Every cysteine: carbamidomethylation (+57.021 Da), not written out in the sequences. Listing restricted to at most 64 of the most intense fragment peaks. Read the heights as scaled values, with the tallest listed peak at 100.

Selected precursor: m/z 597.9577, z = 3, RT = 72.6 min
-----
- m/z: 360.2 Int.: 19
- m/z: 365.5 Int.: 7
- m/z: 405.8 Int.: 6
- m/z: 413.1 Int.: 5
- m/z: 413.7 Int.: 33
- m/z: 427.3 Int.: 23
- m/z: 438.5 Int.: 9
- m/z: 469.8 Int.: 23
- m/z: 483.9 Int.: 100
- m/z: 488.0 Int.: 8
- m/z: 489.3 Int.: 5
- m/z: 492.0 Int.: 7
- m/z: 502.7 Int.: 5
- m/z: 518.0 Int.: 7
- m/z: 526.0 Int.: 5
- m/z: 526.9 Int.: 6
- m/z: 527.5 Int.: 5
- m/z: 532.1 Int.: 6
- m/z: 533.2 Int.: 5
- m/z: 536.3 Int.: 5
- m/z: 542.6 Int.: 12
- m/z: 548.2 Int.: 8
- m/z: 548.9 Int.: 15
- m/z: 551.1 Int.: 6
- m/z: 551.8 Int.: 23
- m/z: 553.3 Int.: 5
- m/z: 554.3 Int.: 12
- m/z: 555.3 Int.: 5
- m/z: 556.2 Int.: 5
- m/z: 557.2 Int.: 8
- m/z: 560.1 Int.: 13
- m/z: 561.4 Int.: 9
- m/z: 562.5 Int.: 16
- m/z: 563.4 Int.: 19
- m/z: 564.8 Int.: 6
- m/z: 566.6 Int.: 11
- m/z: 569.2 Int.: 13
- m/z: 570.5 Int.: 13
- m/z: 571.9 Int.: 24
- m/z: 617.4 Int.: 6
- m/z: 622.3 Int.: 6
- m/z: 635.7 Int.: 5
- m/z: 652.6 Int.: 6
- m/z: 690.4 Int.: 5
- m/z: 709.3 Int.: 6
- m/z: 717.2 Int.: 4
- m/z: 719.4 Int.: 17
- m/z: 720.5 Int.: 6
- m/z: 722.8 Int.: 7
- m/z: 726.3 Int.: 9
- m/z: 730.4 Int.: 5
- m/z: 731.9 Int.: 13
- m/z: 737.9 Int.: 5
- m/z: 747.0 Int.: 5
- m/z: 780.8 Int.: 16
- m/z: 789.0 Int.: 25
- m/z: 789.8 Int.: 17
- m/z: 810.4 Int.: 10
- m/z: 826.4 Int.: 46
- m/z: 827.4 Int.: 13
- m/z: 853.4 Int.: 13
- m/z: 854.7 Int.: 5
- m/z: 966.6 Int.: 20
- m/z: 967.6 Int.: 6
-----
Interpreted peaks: 553.3 = y5, 826.4 = y7, 413.7 = y7^2, 551.8 = y9^2, 690.4 = b5, 853.4 = b6, 427.3 = b6^2, 966.6 = b7, 483.9 = b7^2, 827.4 = y7 M+1, 967.6 = b7 M+1
Proposed peptides: {"IRPCYYLP[Oxidation]CFATSK": "35%"}
Measured neutral mass: 1790.851 Da

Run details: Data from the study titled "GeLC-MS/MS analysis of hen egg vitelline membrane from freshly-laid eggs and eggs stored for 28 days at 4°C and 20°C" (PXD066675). The biological material was derived from Gallus gallus. The study asks how the proteome of the hen egg vitelline membrane changes during 28 days of egg storage at 4 °C and at 20 °C. Membranes from freshly laid eggs and from stored eggs were pooled (six pools of four eggs per condition) and analysed by label-free GeLC-MS/MS in technical triplicate. Sample details: strain: Lohmann Tradition laying hens; material: egg vitelline membrane; time: 28 days storage; treatment: storage at 20 °C. The proteins underwent trypsin digestion. Instrument for these spectra: LTQ Orbitrap Velos. MS2 resolution: low (0.5 m/z tolerance).